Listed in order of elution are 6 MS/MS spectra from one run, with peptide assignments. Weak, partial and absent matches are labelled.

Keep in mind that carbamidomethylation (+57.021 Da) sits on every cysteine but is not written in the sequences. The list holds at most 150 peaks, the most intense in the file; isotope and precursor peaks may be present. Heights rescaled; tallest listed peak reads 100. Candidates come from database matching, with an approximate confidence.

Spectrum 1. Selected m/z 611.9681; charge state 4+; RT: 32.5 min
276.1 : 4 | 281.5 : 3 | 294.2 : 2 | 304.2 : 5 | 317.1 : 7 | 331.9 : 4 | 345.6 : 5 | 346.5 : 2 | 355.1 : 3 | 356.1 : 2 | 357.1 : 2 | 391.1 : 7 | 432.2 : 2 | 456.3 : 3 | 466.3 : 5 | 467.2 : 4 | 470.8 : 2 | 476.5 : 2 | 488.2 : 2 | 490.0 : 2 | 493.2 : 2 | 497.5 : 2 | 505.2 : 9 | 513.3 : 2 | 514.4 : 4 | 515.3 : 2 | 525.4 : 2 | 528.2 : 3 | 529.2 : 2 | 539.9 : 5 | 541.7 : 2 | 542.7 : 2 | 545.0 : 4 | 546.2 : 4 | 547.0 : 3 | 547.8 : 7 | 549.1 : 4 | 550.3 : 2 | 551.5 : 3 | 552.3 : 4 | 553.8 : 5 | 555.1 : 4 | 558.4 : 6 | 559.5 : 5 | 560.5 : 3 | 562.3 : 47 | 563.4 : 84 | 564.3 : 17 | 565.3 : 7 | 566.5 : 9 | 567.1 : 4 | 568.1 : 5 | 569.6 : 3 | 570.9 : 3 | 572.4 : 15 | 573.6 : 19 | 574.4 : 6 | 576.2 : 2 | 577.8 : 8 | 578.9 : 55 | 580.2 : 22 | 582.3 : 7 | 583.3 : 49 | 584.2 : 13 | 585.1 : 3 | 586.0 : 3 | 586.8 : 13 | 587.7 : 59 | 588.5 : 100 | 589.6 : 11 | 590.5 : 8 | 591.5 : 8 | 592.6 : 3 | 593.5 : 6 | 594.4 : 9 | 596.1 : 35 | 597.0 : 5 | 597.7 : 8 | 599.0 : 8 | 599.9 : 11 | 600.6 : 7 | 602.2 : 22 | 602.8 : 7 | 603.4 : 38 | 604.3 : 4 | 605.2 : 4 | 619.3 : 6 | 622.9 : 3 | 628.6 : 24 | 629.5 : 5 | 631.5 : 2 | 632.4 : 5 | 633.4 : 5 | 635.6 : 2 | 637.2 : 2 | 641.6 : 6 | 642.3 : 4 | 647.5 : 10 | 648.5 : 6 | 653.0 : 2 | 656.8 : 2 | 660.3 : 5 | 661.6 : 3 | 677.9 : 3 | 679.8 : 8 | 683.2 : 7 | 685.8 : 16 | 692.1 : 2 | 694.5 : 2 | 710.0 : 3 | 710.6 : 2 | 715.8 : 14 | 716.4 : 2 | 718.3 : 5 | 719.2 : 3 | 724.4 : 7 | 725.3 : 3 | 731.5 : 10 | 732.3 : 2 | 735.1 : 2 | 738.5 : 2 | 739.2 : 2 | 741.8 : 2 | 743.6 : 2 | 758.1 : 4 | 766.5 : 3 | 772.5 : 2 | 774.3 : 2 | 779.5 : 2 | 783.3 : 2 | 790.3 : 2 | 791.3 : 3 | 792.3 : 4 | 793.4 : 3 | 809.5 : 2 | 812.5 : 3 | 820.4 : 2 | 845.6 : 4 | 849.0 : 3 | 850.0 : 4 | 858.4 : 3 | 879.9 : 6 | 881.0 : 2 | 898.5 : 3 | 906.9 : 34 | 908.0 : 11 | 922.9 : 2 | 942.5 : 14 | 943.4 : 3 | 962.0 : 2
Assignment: DCKEEENKS(ph)S(ph)SEGGDAGNDTR (low); else DCKEEENKS(ph)SS(ph)EGGDAGNDTR (very low); else DCKEEENKSS(ph)S(ph)EGGDAGNDTR (very low)
Too few site-determining ions to place the modification firmly.
From protein: Hepatoma-derived growth factor-related protein 3 (Hdgfl3, Q9JMG7)
Peak annotations for the first candidate: y4 at 505.2, y5 +G at 562.3, y6 +A at 633.4, b6 at 791.3, b15 2+ at 906.9, b16 2+ +A at 942.5, b16 3+ at 628.6, b17 3+ +G at 647.5, b18 3+ +N at 685.8, b15-H3PO4 3+ at 572.4, b16-H3PO4 3+ at 596.1, p-H3PO4 4+ at 587.7

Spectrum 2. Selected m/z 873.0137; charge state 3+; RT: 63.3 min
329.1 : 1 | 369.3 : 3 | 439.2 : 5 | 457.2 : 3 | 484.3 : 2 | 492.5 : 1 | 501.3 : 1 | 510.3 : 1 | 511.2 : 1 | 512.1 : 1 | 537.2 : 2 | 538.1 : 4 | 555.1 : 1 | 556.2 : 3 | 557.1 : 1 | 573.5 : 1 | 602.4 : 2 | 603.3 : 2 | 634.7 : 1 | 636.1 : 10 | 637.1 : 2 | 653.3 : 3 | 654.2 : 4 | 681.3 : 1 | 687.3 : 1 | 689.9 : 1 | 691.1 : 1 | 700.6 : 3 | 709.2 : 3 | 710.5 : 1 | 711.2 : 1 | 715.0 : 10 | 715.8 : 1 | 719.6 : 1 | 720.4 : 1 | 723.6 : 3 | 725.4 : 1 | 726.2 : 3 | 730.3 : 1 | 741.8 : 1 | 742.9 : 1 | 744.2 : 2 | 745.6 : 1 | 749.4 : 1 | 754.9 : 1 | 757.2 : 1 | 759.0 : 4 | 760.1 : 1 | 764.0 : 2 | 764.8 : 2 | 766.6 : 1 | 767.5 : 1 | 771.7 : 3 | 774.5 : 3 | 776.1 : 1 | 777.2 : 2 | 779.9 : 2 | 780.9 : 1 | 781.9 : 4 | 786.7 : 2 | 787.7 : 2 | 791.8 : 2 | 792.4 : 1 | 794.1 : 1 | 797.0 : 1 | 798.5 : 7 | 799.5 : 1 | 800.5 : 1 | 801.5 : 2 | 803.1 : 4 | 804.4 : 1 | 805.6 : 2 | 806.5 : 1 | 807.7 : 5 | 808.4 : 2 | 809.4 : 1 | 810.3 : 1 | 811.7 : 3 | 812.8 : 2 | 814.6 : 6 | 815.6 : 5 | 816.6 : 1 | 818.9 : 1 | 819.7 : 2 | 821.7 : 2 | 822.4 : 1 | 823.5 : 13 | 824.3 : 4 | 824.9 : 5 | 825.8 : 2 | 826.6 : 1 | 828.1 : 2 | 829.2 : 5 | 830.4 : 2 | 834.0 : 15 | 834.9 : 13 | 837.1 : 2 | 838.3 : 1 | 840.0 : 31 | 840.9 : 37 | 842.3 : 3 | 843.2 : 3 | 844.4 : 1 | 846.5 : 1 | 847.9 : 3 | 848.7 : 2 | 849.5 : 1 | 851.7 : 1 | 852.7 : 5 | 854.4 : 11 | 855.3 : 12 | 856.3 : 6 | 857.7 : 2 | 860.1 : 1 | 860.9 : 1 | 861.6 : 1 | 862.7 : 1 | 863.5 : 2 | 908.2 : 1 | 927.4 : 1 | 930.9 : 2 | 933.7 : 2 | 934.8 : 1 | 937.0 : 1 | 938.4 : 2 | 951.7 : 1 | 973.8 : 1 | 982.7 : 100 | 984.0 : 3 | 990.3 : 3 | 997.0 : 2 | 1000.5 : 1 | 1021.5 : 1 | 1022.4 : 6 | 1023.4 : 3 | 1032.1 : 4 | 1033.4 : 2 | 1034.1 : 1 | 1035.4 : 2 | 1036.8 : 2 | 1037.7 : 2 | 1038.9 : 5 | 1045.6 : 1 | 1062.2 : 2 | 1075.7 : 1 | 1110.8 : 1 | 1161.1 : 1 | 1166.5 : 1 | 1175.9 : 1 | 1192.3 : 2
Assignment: (ac)-S(ph)EDTVPEAAS(ph)PPPSQGQHYFDR (low); else (ac)-S(ph)EDTVPEAASPPPSQGQHY(ph)FDR (very low); else (ac)-S(ph)EDTVPEAASPPPS(ph)QGQHYFDR (very low)
Too few site-determining ions to place the modification firmly.
From protein: Beta-adducin (Add2, Q9QYB8)
Peak annotations for the first candidate: y12 2+ at 715.0, y13 2+ +S(ph) at 798.5, y14 2+ +A at 834.0, y17 2+ +PEA at 982.7, y18 2+ +V at 1032.1, b5 at 654.2, b9 at 1022.4, b4-H3PO4 at 457.2, b5-H3PO4 at 556.2, b5-H2O at 636.1, b6-H3PO4 at 653.3, b5-H3PO4 13C at 557.1, b5-H2O 13C at 637.1, b9 13C at 1023.4

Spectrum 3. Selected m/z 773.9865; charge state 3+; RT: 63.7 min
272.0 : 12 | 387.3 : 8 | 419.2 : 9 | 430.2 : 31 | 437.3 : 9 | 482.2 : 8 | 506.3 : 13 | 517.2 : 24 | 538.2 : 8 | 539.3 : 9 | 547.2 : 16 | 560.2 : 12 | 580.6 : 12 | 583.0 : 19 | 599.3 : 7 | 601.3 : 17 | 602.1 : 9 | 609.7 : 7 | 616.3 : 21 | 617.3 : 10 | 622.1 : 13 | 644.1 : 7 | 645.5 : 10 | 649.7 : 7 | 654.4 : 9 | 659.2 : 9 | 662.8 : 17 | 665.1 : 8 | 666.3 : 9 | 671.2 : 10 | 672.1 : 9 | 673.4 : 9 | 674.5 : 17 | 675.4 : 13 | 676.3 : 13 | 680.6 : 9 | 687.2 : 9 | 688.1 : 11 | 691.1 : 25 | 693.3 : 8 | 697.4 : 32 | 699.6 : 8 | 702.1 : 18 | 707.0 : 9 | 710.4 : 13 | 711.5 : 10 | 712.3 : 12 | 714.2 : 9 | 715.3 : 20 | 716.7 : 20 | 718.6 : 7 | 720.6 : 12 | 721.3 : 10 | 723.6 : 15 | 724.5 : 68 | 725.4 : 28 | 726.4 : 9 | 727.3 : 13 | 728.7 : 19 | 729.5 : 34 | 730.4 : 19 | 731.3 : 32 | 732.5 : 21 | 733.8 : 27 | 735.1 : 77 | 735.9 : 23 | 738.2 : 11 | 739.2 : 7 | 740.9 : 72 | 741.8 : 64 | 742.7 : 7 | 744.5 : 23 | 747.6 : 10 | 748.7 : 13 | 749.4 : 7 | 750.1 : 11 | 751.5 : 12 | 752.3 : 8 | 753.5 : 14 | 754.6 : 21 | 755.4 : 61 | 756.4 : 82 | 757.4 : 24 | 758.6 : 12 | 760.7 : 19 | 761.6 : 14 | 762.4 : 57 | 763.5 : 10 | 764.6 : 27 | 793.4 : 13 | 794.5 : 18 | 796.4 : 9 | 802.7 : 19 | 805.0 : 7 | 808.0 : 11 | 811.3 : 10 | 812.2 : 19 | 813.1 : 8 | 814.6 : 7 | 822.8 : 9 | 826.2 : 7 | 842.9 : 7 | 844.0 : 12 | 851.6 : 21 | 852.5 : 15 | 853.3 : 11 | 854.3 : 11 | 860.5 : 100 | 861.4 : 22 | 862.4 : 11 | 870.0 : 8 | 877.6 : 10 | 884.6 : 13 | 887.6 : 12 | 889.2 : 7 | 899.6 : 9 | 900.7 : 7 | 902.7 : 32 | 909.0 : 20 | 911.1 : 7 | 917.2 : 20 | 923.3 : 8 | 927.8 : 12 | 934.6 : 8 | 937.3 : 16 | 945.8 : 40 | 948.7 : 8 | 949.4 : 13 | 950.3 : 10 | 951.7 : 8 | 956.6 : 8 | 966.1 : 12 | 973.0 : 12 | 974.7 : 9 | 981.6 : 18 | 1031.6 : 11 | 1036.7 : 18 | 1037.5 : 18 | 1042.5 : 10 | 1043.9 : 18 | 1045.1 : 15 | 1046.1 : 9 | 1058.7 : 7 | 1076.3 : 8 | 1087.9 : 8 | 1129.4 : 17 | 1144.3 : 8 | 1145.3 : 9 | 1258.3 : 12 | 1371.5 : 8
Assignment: S(ph)NSLDDSTEDVQSMDVSPVSK (low); else SNS(ph)LDDSTEDVQSMDVSPVSK (very low)
Too few site-determining ions to place the modification firmly.
From protein: MAP7 domain-containing protein 2 (Map7d2, A2AG50)
Peak annotations for the first candidate: y4 at 430.2, y5 +S at 517.2, y6 +V at 616.3, y7 +D at 731.3, y9 +SM at 949.4, y10 2+ +Q at 539.3, y15 2+ at 805.0, b4 at 482.2, b6 +DD at 712.3, b10 at 1144.3, b12 +VQ at 1371.5, b13 2+ +S at 729.5, b16 2+ +MDV at 902.7, b17 2+ +S at 945.8, b19 2+ +PV at 1043.9, y6-NH3 at 599.3, p-H3PO4 3+ at 740.9, y6 13C at 617.3, y9 13C at 950.3

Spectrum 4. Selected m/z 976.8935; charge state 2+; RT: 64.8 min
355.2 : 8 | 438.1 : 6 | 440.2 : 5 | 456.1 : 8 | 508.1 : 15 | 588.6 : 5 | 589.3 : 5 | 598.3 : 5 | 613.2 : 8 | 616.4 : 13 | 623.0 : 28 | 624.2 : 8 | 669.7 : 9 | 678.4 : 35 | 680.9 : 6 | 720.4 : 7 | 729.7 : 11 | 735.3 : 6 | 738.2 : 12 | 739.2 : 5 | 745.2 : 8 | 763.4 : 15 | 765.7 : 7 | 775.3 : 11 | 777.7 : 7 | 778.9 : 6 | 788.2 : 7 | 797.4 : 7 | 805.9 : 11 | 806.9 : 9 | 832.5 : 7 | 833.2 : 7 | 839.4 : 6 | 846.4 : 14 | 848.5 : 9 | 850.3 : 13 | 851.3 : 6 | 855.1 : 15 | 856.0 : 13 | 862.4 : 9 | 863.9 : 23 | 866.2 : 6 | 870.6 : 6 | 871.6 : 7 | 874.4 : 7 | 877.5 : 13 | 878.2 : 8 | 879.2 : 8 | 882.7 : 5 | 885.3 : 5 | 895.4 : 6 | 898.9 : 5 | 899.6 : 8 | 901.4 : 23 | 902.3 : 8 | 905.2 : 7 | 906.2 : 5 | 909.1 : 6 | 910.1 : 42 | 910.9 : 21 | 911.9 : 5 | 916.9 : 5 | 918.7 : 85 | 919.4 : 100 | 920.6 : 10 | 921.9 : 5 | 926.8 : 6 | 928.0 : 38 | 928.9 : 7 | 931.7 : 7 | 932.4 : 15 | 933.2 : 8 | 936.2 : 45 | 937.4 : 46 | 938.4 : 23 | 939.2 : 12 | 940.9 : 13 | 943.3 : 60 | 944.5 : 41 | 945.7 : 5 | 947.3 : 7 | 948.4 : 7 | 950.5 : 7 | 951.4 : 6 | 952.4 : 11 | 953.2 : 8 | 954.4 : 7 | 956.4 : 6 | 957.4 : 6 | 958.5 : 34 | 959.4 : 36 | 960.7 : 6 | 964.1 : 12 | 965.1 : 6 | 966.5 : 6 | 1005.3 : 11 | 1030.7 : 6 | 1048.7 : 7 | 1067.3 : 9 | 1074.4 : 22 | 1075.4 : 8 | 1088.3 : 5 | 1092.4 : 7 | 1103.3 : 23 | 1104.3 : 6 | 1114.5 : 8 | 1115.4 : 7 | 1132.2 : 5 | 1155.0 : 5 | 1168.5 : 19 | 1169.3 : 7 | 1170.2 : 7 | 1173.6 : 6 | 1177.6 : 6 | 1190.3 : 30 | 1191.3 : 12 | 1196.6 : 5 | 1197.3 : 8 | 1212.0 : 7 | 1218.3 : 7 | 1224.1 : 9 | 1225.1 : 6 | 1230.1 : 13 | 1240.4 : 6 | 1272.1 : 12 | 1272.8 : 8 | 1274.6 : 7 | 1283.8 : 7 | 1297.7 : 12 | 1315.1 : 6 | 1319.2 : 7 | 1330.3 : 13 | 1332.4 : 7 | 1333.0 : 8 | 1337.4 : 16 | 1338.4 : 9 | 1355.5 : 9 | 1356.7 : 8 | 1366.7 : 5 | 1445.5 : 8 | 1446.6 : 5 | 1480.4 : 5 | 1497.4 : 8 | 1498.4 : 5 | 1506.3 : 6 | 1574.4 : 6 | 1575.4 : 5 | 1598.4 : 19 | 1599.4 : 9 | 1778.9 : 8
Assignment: LLQTCFSS(ph)PTDDSMDR (very high)
Precursor mass error: +1.6 ppm; From protein: Hsp70-binding protein 1 (Hspbp1, Q99P31)
Peak annotations: y4 at 508.1, y5 +D at 623.0, y6 +D at 738.2, y8 +PT at 936.2, y9 +S(ph) at 1103.3, y10 +S at 1190.3, y11 +F at 1337.4, y11 2+ at 669.7, y12 +C at 1497.4, y13 +T at 1598.4, y14 2+ +Q at 863.9, b3 +LLQ at 355.2, b4 +T at 456.1, b6 +CF at 763.4, b7 +S at 850.3, b9 +S(ph)P at 1114.5, b11 +TD at 1330.3, b12 +D at 1445.5, y9-H3PO4 at 1005.3, y10-H3PO4 at 1092.4, y12-NH3 at 1480.4, b4-H2O at 438.1, b6-H2O at 745.2, b7-NH3 at 833.2, b8-H3PO4 at 919.4, b10-H2O at 1197.3, a6 at 735.3, p-H3PO4 2+ at 928.0, y5 13C at 624.2, y6 13C at 739.2, b7 13C at 851.3, b8-H3PO4 13C at 920.6, y9 13C at 1104.3, y10 13C at 1191.3, y11 13C at 1338.4, b12 13C at 1446.6, y12 13C at 1498.4, y13 13C at 1599.4

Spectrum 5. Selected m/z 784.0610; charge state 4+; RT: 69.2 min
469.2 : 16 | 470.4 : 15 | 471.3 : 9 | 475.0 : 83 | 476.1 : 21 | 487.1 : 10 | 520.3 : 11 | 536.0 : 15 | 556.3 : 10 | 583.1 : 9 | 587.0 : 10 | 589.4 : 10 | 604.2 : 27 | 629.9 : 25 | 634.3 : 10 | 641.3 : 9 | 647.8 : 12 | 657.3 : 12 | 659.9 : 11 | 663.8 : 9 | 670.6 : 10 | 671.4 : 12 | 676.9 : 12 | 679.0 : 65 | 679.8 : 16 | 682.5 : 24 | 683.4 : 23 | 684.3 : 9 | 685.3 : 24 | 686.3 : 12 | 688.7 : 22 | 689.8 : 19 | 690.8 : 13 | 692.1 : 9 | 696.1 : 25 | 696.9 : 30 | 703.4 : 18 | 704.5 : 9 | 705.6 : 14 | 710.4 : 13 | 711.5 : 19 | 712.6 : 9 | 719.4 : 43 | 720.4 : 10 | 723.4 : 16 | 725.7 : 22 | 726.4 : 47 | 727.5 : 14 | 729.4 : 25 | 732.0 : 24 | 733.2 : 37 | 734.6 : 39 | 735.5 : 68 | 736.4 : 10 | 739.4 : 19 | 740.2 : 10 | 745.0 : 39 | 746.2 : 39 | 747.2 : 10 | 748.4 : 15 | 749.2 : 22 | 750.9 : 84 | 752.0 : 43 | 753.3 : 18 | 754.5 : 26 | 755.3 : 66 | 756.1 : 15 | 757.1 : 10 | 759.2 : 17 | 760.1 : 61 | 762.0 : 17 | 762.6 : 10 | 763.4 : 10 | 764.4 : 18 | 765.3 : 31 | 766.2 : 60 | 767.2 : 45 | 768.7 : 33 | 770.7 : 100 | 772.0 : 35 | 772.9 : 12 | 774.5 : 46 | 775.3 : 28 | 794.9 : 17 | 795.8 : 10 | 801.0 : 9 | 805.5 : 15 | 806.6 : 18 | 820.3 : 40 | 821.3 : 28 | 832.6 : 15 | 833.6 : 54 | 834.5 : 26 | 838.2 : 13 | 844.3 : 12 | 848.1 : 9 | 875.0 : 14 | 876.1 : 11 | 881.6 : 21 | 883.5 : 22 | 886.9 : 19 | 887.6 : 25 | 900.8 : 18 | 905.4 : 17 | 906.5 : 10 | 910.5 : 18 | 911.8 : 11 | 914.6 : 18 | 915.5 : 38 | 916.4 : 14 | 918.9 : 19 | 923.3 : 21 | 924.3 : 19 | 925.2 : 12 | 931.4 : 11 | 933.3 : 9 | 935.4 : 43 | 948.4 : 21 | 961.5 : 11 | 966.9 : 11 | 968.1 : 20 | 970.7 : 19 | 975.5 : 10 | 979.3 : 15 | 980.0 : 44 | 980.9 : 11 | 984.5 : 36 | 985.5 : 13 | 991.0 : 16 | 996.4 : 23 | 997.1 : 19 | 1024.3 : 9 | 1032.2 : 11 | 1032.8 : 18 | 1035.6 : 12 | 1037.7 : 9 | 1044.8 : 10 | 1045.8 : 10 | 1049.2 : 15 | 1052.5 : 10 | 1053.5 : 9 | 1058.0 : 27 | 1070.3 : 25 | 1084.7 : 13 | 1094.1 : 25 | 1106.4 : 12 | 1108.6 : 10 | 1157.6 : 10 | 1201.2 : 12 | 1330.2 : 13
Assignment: EGTQASEGYFS(ph)QSQEEEFAQSEEPCAK (low); else EGTQASEGYFSQS(ph)QEEEFAQSEEPCAK (very low)
Too few site-determining ions to place the modification firmly.
From protein: Drebrin (Dbn1, Q9QXS6)
Peak annotations for the first candidate: y4 at 475.0, y5 +E at 604.2, y6 +E at 733.2, y7 +S at 820.3, y8 +Q at 948.4, b5 at 487.1, b9 at 923.3, b10 +F at 1070.3, b17 2+ at 984.5, b18 2+ +F at 1058.0, b20 2+ +AQ at 1157.6, b17-H3PO4 2+ at 935.4, y4 13C at 476.1

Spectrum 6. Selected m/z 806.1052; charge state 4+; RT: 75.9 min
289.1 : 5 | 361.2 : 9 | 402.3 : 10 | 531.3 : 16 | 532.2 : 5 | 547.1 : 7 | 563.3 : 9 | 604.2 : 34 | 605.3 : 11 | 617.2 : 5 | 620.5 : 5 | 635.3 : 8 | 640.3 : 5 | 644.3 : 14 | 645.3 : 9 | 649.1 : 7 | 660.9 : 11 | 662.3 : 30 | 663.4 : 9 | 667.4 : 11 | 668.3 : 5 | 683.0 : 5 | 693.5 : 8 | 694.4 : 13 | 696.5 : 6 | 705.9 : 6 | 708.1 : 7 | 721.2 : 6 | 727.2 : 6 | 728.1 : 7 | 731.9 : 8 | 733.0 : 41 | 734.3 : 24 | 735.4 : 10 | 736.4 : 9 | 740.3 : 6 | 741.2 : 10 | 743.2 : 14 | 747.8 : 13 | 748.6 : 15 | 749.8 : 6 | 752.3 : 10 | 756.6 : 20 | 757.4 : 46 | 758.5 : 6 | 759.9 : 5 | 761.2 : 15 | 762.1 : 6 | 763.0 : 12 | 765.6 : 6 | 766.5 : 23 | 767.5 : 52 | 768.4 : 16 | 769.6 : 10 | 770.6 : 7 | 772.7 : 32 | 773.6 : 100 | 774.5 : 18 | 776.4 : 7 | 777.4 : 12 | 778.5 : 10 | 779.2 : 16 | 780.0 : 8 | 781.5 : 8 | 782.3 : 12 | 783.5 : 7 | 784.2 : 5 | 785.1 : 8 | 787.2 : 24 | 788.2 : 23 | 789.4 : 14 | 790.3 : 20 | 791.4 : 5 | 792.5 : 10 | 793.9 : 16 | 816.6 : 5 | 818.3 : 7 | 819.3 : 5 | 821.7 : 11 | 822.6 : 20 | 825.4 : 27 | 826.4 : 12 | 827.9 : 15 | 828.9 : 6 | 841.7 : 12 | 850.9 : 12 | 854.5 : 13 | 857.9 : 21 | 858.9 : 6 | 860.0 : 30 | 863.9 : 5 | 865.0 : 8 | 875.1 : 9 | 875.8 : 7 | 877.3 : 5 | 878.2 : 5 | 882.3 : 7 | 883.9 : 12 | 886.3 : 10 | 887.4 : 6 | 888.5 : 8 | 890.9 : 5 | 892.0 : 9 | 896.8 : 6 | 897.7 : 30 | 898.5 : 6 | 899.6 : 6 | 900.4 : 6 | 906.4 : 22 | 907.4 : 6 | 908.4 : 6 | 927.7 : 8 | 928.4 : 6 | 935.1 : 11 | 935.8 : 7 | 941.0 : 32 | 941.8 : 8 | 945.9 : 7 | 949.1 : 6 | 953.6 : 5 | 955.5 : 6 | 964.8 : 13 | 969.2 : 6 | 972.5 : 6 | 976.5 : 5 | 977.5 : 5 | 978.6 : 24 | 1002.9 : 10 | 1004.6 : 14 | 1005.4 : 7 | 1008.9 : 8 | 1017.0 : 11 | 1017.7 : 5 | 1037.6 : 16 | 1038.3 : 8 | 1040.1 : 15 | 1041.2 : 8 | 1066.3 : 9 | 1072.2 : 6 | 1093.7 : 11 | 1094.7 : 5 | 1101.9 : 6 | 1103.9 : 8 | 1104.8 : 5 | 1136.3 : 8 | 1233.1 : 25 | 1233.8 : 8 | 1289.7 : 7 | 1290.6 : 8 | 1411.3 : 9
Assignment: S(ph)VVNS(ph)PHHSTQSDTCPLAQEEILEINR (very low); else SVVNS(ph)PHHS(ph)TQSDTCPLAQEEILEINR (very low); else SVVNS(ph)PHHSTQS(ph)DTCPLAQEEILEINR (very low); else SVVNS(ph)PHHST(ph)QSDTCPLAQEEILEINR (very low)
Too few site-determining ions to place the modification firmly.
Peak annotations for the first candidate: y2 +NR at 289.1, y3 +I at 402.3, y4 +E at 531.3, y5 +L at 644.3, y6 +I at 757.4, b10 2+ at 604.2, b17 2+ at 1004.6, b18 2+ +A at 1040.1, b21 2+ +QEE at 1233.1, b22 3+ +I at 860.0, b24 3+ +LE at 941.0, b12-H3PO4 2+ at 662.3, b17-H3PO4 2+ at 955.5, y4 13C at 532.2, y6 13C at 758.5

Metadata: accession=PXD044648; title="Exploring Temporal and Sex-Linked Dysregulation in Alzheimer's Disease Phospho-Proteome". Organism of origin: Mus musculus. Global hippocampal phosphoproteome profiling of the 5XFAD familial Alzheimer's disease mouse model versus wild-type mice across three ages (three, six and nine months) with equal numbers of males and females. These runs belong to the nine-month time point. Sample conditions: material: hippocampus; time: 9 months of age; extract: TiO2-enriched phosphopeptides. Peptides were produced with trypsin as the protease. Recorded with CID fragmentation (instrument: LTQ Orbitrap Elite). Fragment masses are of low resolution, good to about 0.5 m/z.